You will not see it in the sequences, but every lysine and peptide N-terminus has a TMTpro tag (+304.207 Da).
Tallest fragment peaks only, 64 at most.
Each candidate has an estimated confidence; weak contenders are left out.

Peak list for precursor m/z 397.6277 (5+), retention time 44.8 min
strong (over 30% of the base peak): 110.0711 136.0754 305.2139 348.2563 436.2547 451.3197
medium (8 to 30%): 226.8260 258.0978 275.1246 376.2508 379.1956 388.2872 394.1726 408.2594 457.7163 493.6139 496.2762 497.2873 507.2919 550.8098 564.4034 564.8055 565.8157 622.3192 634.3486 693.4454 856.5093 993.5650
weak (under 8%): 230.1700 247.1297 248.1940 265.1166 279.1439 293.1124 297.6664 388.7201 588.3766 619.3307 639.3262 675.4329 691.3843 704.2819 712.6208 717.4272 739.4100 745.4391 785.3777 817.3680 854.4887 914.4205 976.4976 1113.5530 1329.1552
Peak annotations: 451.3197 -> y1 +K, 564.4034 -> y2 +L, 693.4454 -> y3 +E, 856.5093 -> y4 +Y, 993.5650 -> y5 +H, 497.2873 -> y5++, 565.8157 -> y6++ +H, 634.3486 -> y7++ +H, 739.4100 -> y9++ +PI, 436.2547 -> b1 +M, 507.2919 -> b2 +A, 717.4272 -> b4 +PI, 854.4887 -> b5 +H, 496.2762 -> b6++ +H, 564.8055 -> b7++ +H, 675.4329 -> y3-H2O, 408.2594 -> a1, 247.1297 -> int. HH-CO, 265.1166 -> int. YE-CO, 275.1246 -> int. HH, 293.1124 -> int. YE, 622.3192 -> int. PIHHH, 785.3777 -> int. PIHHHY, 110.0711 -> imm H, 136.0754 -> imm Y, 305.2139 -> intact tag
Suggested sequence: MAPIHHHYELK
Probability correct: 99%
Close rivals: nothing close
Modifications: only the fixed ones
Monoisotopic mass: 1983.1010 Da
Precursor error: +0.6 ppm
Cleavages seen: 9 of 10
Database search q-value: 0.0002
Neutral mass: 1983.102 Da

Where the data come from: For digestion, trypsin was used. The spectra were recorded on Orbitrap Fusion Lumos.